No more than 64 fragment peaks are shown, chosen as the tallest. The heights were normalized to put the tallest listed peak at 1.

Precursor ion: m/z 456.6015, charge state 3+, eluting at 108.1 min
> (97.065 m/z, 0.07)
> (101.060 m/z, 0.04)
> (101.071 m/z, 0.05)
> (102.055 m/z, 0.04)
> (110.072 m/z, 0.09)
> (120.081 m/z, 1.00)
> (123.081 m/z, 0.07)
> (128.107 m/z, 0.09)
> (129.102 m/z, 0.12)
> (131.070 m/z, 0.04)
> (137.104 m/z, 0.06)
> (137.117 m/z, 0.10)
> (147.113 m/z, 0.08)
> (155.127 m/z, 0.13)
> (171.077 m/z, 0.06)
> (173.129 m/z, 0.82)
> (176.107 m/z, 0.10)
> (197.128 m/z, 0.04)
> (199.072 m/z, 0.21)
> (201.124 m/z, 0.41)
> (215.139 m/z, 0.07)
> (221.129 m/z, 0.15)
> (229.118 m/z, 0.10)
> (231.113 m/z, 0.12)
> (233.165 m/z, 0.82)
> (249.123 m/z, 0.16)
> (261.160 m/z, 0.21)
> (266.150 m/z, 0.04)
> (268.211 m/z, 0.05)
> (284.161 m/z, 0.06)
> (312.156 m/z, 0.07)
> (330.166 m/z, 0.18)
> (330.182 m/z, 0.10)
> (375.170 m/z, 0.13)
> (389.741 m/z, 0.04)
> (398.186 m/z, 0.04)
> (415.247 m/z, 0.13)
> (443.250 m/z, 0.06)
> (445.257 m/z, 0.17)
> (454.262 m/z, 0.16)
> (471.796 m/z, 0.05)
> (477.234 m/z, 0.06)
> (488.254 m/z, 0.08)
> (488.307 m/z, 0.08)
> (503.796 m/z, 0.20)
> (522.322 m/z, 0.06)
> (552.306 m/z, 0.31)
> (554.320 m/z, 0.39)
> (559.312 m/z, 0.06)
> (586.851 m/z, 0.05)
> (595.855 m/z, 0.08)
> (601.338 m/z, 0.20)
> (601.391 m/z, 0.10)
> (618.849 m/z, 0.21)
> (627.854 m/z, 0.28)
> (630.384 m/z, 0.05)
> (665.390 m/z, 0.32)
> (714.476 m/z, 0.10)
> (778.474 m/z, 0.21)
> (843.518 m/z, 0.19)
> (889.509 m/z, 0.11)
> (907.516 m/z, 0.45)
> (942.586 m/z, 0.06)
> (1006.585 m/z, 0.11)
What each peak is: y1 155.127; y2 268.211; y3 415.247; y4 552.306; y5 665.390; y6 778.474; y6^2+ 389.741; y7 907.516; y7^2+ 454.262; y8 1006.585; y8^2+ 503.796; y9^2+ 554.320; y10^2+ 627.854; b2 261.160; y1-H2O 137.117; y4-CH4SO 488.307; y5-CH4SO 601.391; y6-CH4SO 714.476; y7-CH4SO 843.518; y7-H2O 889.509; y7-H2O^2+ 445.257; y8-CH4SO 942.586; y8-CH4SO^2+ 471.796; y9-CH4SO^2+ 522.322; y10-CH4SO^2+ 595.855; y10-H2O^2+ 618.849; a2 233.165; internal TV-CO 173.129; internal TV 201.124; internal FT-CO 221.129; internal VE 229.118; internal FT-H2O 231.113; internal FT 249.123; internal TVE-H2O 312.156; internal TVE 330.166; internal LHM[+15.9949] 398.186; internal TVEI 443.250; internal FTVE 477.234; immonium E 102.055; immonium H 110.072; immonium F 120.081
Candidate peptides: {"IFTVEILHM[+15.9949]IK[+8.0142]": "firm, 99%"}
Modified residues: oxidation on M9 and a heavy SILAC label on K11; Elemental formula: C58[13C]6H106N12[15N]2O16S; Calculated mass: 1366.7774 Da; Mass error: +3.9 ppm; Matched intensity: 82%; Cleavages seen: 10 of 10; Protein's organism: Drosophila melanogaster; Observed mass: 1366.783 Da; Order not fixed by the main ion series: none

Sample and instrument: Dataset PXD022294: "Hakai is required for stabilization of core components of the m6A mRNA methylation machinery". The sample under study is from Drosophila melanogaster. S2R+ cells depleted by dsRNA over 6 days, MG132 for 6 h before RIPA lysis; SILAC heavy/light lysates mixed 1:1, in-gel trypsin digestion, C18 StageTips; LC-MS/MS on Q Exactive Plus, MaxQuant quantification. Recorded for this sample: strain: S2R+; material: cells; silac mix: Hakai knockdown (heavy) vs lacZ control knockdown (light), forward. Digestion of the proteins employed trypsin. These are HCD spectra acquired on Q Exactive Plus.